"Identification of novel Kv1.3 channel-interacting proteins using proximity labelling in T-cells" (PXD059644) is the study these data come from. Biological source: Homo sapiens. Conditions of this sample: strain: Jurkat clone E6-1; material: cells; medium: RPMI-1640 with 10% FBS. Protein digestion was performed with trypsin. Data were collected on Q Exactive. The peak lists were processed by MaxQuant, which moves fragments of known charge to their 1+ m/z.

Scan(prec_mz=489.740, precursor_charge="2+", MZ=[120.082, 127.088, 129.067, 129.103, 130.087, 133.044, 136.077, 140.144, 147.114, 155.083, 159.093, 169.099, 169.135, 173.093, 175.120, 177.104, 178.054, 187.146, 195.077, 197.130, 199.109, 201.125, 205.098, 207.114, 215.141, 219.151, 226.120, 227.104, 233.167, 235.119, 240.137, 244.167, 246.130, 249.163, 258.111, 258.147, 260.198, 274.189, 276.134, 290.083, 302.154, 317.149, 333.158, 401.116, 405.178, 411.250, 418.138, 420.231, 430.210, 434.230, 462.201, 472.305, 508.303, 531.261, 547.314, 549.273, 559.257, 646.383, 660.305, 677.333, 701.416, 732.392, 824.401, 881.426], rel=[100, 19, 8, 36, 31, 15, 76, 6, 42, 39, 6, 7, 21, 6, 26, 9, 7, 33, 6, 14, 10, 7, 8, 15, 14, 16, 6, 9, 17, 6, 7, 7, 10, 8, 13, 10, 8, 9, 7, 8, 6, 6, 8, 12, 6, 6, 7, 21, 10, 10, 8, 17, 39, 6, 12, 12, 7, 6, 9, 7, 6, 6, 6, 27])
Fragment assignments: 120.082 (imm F) | 127.088 (a2) | 129.103 (y1-H2O) | 130.087 (y1-NH3) | 133.044 (imm C(cam)) | 147.114 (y1) | 155.083 (b2) | 260.198 (y2) | 302.154 (b3) | 333.158 (internal-GFQ) | 405.178 (internal-FQE) | 420.231 (y3) | 430.210 (b4) | 462.201 (internal-GFQE) | 531.261 (y4-H2O) | 549.273 (y4) | 559.257 (b5) | 660.305 (y5-NH3) | 677.333 (y5) | 824.401 (y6) | 881.426 (y7)
Best candidate: PGFQEC[+57.0215]IK [0.99]
Modified residues: carbamidomethylation on C6
Calculated monoisotopic mass: 977.4641 Da
Source protein: Integrin alpha-L (ITGAL, P20701)
Protein positions: 145-152
Organism: Homo sapiens
Observed mass: 977.465 Da
Order not shown by the fragments: none